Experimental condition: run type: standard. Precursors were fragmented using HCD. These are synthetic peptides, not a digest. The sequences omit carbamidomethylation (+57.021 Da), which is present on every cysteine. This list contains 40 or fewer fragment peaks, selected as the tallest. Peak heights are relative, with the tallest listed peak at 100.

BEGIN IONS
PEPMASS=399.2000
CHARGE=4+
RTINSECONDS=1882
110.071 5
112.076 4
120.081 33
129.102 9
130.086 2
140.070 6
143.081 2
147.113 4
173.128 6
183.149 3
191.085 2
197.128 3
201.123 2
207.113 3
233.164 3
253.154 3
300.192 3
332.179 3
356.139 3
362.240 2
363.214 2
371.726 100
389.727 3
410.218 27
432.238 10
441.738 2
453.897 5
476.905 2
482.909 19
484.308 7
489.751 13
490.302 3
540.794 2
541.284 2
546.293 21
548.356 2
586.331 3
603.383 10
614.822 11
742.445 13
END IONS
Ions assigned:
  110.071 immonium H
  120.081 immonium F
  130.086 y_3+++
  173.128 internal SL-CO
  201.123 internal SL
  207.113 a_2+
  332.179 y_6++
  356.139 internal SMH
  410.218 y_11+++
  432.238 y_8++
  453.897 y_12+++
  482.909 y_13+++
  489.751 y_9++
  546.293 y_10++
  614.822 y_11++
Sequence: FSMHLDSLSSTRGR - almost certain, 99%
Modified residues: none | Elemental formula: C66H108N22O22S | Error: -1.3 ppm | Cleavages seen: 8 of 13 | Neutral mass: 1592.771 Da | Residues the ladder does not order: S7-L8, S9-T11, R12-R14